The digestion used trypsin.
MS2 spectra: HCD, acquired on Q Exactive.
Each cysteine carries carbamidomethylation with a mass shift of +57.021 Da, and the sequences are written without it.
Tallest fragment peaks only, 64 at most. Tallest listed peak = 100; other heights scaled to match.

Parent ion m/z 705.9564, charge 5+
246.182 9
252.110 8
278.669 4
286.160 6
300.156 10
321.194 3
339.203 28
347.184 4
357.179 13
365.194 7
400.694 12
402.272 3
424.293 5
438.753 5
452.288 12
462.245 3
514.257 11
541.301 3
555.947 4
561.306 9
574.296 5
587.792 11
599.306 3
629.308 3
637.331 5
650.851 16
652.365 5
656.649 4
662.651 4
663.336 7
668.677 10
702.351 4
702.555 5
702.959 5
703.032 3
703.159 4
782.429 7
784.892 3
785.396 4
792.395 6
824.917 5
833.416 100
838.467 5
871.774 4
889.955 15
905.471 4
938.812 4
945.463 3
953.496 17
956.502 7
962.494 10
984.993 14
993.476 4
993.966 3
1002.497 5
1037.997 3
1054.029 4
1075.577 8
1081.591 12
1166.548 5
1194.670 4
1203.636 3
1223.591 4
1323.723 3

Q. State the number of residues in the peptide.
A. The peptide has 33 residues.

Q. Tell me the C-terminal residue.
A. Lysine, symbol K.

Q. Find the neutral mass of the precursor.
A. Neutral mass: 3524.746 Da; formula: (m/z − 1.00728) × 5.

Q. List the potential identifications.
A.
- HNLPHNSLNFVFHGGSGSTAQEIKDSVSYGVVK (0.99)

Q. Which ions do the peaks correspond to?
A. 246.182 [y2]; 252.110 [b2]; 300.156 [b5²⁺]; 347.184 [b3-H2O]; 357.179 [b6²⁺]; 365.194 [b3]; 400.694 [b7²⁺]; 402.272 [y4]; 462.245 [b4]; 514.257 [b9²⁺]; 541.301 [y10²⁺]; 587.792 [b10²⁺]; 599.306 [b5]; 637.331 [b11²⁺]; 652.365 [y6]; 702.351 [prec-H2O⁵⁺]; 702.555 [prec-NH3⁵⁺]; 838.467 [y8]; 871.774 [y25³⁺]; 953.496 [y9]; 984.993 [y20²⁺]; 993.476 [b19-H2O²⁺]; 993.966 [b19-NH3²⁺]; 1037.997 [b20²⁺]; 1081.591 [y10]; 1166.548 [b22²⁺]; 1194.670 [y11]; 1323.723 [y12]

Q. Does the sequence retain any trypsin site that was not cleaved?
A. Missed after K24; count 1.